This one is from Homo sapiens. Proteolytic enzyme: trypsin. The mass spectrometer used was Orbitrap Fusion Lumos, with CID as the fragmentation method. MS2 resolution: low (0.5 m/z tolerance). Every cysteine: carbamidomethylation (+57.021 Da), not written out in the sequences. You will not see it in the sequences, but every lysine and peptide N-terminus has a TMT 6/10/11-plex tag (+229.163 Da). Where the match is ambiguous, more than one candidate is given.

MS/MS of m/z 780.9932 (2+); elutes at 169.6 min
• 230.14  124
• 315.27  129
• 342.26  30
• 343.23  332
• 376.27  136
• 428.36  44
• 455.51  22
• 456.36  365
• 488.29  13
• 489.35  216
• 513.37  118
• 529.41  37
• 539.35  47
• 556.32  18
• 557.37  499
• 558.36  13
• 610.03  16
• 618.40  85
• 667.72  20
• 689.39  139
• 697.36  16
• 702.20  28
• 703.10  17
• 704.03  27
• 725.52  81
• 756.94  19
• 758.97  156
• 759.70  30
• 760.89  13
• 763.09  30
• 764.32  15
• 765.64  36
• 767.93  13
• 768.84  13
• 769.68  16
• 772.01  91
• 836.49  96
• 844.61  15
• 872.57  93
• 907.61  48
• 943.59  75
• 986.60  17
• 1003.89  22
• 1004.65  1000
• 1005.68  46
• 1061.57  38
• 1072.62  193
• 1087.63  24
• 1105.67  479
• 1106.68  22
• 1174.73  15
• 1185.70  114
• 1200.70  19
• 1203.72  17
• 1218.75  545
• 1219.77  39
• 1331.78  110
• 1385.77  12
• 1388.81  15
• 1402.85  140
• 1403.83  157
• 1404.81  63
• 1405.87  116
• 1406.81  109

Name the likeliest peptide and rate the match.
IITPAFAELK
Reliability: 0.99

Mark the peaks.
376.27: y1
489.35: y2
618.40: y3
689.39: y4
836.49: y5
907.61: y6
1004.65: y7
1105.67: y8
1218.75: y9
343.23: b1
456.36: b2
557.37: b3
725.52: b5
872.57: b6
943.59: b7
1072.62: b8
1185.70: b9
986.60: y7-H2O
1087.63: y8-H2O
1200.70: y9-H2O
539.35: b3-H2O
315.27: a1
428.36: a2
529.41: a3
772.01: p-H2O++
558.36: b3 isotope
1005.68: y7 isotope
1106.68: y8 isotope
1219.77: y9 isotope

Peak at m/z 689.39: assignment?
Peak m/z 689.39 -> y4: the last 4 residues (AELK), charge 1+.

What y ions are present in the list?
y1, y2, y3, y4, y5, y6, y7, y8 and y9.